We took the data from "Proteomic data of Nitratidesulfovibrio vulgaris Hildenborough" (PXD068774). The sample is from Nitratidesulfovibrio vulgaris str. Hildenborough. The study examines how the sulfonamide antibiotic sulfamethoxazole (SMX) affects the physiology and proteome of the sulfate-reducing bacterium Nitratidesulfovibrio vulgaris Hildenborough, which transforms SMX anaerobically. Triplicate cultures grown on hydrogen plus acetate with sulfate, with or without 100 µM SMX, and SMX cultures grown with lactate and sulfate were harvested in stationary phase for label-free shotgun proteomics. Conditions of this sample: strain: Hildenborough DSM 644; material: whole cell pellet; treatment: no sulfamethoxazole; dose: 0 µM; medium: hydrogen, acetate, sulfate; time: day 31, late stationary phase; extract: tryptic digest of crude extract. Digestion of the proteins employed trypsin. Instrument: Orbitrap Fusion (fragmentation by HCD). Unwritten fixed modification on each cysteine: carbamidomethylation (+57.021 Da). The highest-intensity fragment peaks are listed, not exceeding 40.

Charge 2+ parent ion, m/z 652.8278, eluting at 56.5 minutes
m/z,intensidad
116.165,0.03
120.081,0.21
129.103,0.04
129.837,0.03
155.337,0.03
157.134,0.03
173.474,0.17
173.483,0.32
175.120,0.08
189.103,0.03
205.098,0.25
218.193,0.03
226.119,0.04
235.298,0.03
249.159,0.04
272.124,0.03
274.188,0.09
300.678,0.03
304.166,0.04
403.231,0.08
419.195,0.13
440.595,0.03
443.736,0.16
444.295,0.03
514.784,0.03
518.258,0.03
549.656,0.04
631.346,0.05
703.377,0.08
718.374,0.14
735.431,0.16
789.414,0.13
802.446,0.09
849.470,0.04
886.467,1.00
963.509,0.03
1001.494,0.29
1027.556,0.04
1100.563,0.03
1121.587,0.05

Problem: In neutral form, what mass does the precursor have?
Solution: Applying (m/z − 1.00728) × 2 yields 1303.641 Da.

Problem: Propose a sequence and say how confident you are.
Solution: FGVDPASIDEVR, confident

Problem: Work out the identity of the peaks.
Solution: imm(F) at 120.081; y1 at 175.120; b2 at 205.098; internal-GVD at 272.124; y2 at 274.188; b3 at 304.166; y3 at 403.231; b4 at 419.195; y8(2+) at 443.736; y4 at 518.258; y5 at 631.346; y6 at 718.374; y7 at 789.414; y8 at 886.467; y9 at 1001.494; y10 at 1100.563

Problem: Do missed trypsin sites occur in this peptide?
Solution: Missed cleavages: none.